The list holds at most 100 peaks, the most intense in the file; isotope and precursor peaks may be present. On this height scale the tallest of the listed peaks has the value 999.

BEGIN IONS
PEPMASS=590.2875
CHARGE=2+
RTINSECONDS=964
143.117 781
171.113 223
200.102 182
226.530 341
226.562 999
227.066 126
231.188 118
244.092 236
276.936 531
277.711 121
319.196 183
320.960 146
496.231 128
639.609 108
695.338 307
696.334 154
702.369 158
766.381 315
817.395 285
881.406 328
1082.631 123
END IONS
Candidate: GLQDAGTM[+15.9949]ATAK, fairly confident
Formula: C47H82N14O19S
Theoretical neutral mass: 1178.5601 Da
Bonds covered: 5 of 11
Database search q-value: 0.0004
Observed mass: 1178.560 Da
Residues the ladder does not order: G1-L2, G6-A9, T10-K12
Annotation: y3 +TAK at 319.196 | y7 at 695.338 | y8 +A at 766.381 | y9 +D at 881.406 | b2 +GL at 171.113 | y10-H2O^2 at 496.231 | a2 at 143.117 | QD internal at 244.092

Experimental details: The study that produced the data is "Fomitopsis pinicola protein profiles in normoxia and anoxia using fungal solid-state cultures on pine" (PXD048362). Species of origin: Fomitopsis pinicola. Shotgun proteomics compared the brown-rot fungus Fomitopsis pinicola grown in solid-state culture on pine wood under normoxia (air) and anoxia (nitrogen). The aim was to characterise the molecular changes, including wood-degrading enzymes, induced by each atmosphere. Proteins were digested with trypsin. The experiment used Orbitrap Exploris 480 as its mass spectrometer.